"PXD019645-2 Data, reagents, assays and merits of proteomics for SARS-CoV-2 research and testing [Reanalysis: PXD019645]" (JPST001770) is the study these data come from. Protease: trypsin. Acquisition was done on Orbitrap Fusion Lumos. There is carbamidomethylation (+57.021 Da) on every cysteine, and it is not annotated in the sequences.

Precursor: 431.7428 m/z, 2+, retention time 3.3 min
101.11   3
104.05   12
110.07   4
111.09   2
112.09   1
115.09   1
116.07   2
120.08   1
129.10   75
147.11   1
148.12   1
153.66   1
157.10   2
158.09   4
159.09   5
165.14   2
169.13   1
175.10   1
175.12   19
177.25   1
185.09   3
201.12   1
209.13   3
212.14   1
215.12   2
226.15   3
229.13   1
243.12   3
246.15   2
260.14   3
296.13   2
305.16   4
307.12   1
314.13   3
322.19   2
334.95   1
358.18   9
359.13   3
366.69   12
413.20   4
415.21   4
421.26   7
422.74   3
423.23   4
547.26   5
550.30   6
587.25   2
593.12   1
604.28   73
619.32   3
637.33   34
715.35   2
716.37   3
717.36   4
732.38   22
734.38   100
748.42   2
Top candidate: KPSEVFR
Estimated probability: 99%
Molecular formula: C39H63N11O11 | Theoretical neutral mass: 861.4709 Da | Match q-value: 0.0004 | Neutral mass: 861.471 Da
Ions assigned:
  175.12 y(1)
  322.19 y(2)
  421.26 y(3)
  550.30 y(4)
  637.33 y(5)
  734.38 y(6)
  226.15 b(2)
  158.09 y(1)-NH3
  305.16 y(2)-NH3
  619.32 y(5)-H2O
  716.37 y(6)-H2O
  717.36 y(6)-NH3
  209.13 b(2)-NH3
  101.11 a(1)
  422.74 p-H2O^2
  423.23 p-NH3^2
  157.10 internal-PS-CO
  185.09 internal-PS
  296.13 internal-PSE-H2O
  314.13 internal-PSE
  413.20 internal-PSEV
  112.09 imm. R-NH3
  120.08 imm. F